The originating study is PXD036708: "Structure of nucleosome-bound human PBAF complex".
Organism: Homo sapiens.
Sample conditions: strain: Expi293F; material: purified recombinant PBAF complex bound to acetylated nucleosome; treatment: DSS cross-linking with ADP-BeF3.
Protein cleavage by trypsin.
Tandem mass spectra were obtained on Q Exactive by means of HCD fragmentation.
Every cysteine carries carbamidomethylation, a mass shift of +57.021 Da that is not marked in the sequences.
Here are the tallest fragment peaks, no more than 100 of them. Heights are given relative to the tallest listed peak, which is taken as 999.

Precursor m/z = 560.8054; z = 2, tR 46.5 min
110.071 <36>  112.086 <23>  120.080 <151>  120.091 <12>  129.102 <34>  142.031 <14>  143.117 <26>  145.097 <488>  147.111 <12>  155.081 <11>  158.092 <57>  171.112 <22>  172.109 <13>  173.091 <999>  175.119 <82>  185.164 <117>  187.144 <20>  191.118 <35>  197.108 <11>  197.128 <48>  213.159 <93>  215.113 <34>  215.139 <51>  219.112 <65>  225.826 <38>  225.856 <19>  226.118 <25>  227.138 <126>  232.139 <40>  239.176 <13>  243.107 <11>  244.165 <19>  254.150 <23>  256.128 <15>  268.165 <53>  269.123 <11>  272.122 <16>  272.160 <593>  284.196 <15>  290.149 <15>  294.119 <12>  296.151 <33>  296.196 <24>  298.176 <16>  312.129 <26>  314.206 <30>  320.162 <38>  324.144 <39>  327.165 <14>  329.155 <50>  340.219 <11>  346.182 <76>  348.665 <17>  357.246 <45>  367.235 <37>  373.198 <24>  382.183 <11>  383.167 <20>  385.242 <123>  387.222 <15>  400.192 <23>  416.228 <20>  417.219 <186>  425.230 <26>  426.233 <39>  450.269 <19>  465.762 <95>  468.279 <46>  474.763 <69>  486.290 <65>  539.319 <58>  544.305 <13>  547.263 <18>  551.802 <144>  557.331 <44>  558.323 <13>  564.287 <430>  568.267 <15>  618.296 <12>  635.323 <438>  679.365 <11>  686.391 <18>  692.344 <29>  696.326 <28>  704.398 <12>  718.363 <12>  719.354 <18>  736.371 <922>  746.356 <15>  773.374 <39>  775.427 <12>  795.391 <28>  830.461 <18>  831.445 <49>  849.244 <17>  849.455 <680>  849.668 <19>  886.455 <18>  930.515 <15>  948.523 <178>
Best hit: TAVLTAFANGR - 99%
PTMs: none | Formula: C49H81N15O15 | Theoretical neutral mass: 1119.6037 Da | Precursor mass error: -6.6 ppm | Share of listed intensity explained: 87% | Cleavages seen: 9 of 10 | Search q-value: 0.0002 | Neutral mass: 1119.596 Da | Residues the ladder does not order: T1-A2
Explained peaks: 173.091: b2, 736.371: y7, 849.455: y8, 272.160: b3, 145.097: a2, 635.323: y6, 564.287: y5, 417.219: y4, 948.523: y9, 120.080: immonium F, 551.802: precursor-H2O++, 385.242: b4, 185.164: internal VL-CO, 465.762: y9-H2O++, 213.159: internal VL, 175.119: y1, 346.182: y3, 474.763: y9++, 486.290: b5, 219.112: internal AF, 539.319: b6-H2O, 158.092: y1-NH3, 215.139: internal LT, 329.155: y3-NH3, 831.445: y8-H2O, 197.128: internal LT-H2O, 468.279: b5-H2O, 357.246: a4, 557.331: b6, 232.139: y2, 320.162: internal TAF, 367.235: b4-H2O, 191.118: internal AF-CO, 215.113: y2-NH3, 314.206: internal VLT, 425.230: y8++, 143.117: internal AV-CO, 296.196: internal VLT-H2O, 112.086: immonium R-NH3, 254.150: b3-H2O, 400.192: y4-NH3, 171.112: internal AV, 416.228: y8-H2O++, 187.144: internal LT-CO, 244.165: a3, 547.263: y5-NH3, 686.391: b7-H2O, 290.149: internal AFA, 930.515: y9-H2O, 284.196: internal AVL, 618.296: y6-NH3, 704.398: b7, 718.363: y7-H2O, 775.427: b8, 155.081: b2-H2O, 243.107: internal ANG